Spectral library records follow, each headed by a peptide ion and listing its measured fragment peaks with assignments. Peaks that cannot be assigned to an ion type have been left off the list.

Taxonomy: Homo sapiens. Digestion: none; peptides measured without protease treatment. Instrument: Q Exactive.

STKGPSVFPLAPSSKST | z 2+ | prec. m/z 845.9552
120.081	15.8 = F immonium;
216.134	25.5 = int(SK);
254.114	11.4 = int(PSS-H2O);
272.124	7.8 = int(PSS);
335.193	10.8 = y3;
341.182	7.4 = int(GPSV);
356.194	10.0 = b4-H2O;
374.204	15.8 = b4;
400.220	44.2 = int(PSSK);
422.225	8.1 = y4;
471.260	11.7 = b5;
487.253	12.7 = int(PSSKS);
606.310	100.0 = y6;
639.352	8.9 = b7-H2O;
657.358	10.2 = b7;
677.347	26.0 = y7;
786.420	11.7 = b16²⁺;
804.427	20.3 = b8;
887.484	54.6 = y9;
1014.564	9.0 = b10;
1034.556	35.5 = y10;
1057.613	9.8 = a11;
1067.597	12.0 = b11-H2O;
1085.602	43.8 = b11;
1317.709	23.7 = y13;
1374.734	37.1 = y14
Probability: 99%

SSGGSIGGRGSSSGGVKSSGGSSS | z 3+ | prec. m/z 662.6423
145.061	13.4 = int(SG);
147.077	47.9 = a2;
157.060	33.3 = b2-H2O;
175.072	42.3 = b2;
184.071	5.0 = int(SGG-H2O);
193.082	20.0 = y2;
202.083	8.6 = int(SGG);
214.083	25.6 = b3-H2O;
271.104	20.7 = b4-H2O;
289.115	15.9 = b4;
358.135	18.3 = b5-H2O;
376.145	16.1 = b5;
568.227	8.1 = y7;
696.313	17.0 = y8;
720.838	8.7 = y17²⁺;
740.343	9.5 = y18-H2O²⁺;
816.407	8.4 = b10;
877.926	11.5 = y21²⁺;
888.425	11.6 = b22-H2O²⁺;
897.425	13.5 = b22²⁺;
903.417	9.9 = b11;
909.415	10.5 = y11;
1191.534	11.8 = b15;
1290.596	30.5 = b16;
1497.698	63.9 = y18;
1811.849	100.0 = y22
Probability: 99%

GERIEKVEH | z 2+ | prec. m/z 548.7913
84.045	2.0 = E-H2O immonium;
84.081	6.3 = K-NH3 immonium;
86.097	1.7 = L/I immonium;
102.055	2.2 = E immonium;
110.072	45.9 = H immonium;
112.087	1.6 = R-NH3 immonium;
138.066	1.1 = y1-H2O;
156.077	100.0 = y1;
159.076	2.4 = a2;
187.071	3.2 = b2;
267.108	20.9 = y2-H2O;
285.119	11.3 = y2;
326.146	3.6 = b3-NH3;
343.172	6.2 = b3;
384.188	2.9 = y3;
428.261	1.3 = a4;
439.231	1.5 = b4-NH3;
455.758	1.8 = y7²⁺;
456.256	3.1 = b4;
512.281	2.3 = y4;
568.273	1.6 = b5-NH3;
585.298	14.2 = b5;
623.316	1.1 = y5-H2O;
641.324	1.3 = y5;
713.393	29.5 = b6;
736.400	1.2 = y6-H2O;
754.411	1.4 = y6;
784.467	19.5 = a7;
794.452	20.5 = b7-H2O;
812.462	22.2 = b7;
913.509	35.3 = a8;
924.481	4.0 = b8-NH3;
941.504	65.8 = b8;
1096.574	67.1 = precursor
Probability: 99%

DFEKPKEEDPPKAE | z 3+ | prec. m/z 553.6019
120.081	24.1 = F immonium;
130.050	5.2 = y1-H2O;
148.061	12.3 = y1;
195.114	3.3 = int(PP);
219.098	10.1 = y2;
226.155	33.5 = int(KP);
235.107	72.9 = a2;
263.104	11.0 = b2;
271.153	4.4 = y5²⁺;
323.208	17.8 = int(PPK);
347.192	6.4 = y3;
392.148	2.6 = b3;
394.244	3.1 = int(PPKA);
444.247	17.2 = y4;
483.295	2.7 = int(EKPK);
484.242	3.8 = int(PKEE);
502.236	4.1 = b8²⁺;
541.299	100.0 = y5;
599.268	25.5 = int(PKEED);
617.295	3.3 = b5;
696.318	3.8 = int(PKEEDP);
914.416	3.1 = y8;
1118.507	14.4 = b9
Probability: 99%